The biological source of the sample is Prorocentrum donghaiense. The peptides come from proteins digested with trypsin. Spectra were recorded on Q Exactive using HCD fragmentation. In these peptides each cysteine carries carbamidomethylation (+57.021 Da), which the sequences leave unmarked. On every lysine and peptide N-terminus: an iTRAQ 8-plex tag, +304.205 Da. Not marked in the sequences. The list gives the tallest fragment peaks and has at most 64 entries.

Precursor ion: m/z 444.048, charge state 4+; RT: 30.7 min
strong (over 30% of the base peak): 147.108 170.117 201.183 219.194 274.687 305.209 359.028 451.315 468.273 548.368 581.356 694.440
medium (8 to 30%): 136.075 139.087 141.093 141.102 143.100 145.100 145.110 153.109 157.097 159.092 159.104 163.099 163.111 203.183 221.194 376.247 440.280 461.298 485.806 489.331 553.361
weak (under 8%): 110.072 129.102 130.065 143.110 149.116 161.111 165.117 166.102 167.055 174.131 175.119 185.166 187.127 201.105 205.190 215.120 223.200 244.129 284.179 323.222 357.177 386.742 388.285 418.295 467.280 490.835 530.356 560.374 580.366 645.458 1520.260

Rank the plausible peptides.
YLLVKPK
Confidence: high, 99%
Other contenders: -

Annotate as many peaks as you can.
y1	451.315
y2	548.368
y2^2	274.687
y3^2	490.835
b1	468.273
b2	581.356
b3	694.440
y2-H2O	530.356
a1	440.280
a2	553.361
int(LVK)	645.458
immonium Y	136.075
intact tag	305.209

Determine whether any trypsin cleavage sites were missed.
No, none.

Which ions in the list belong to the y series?
y1, y2 and y3.

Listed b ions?
b1, b2 and b3.

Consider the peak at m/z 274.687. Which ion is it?
The signal at m/z 274.687 corresponds to y2^2, namely the last 2 residues (PK), charge 2+.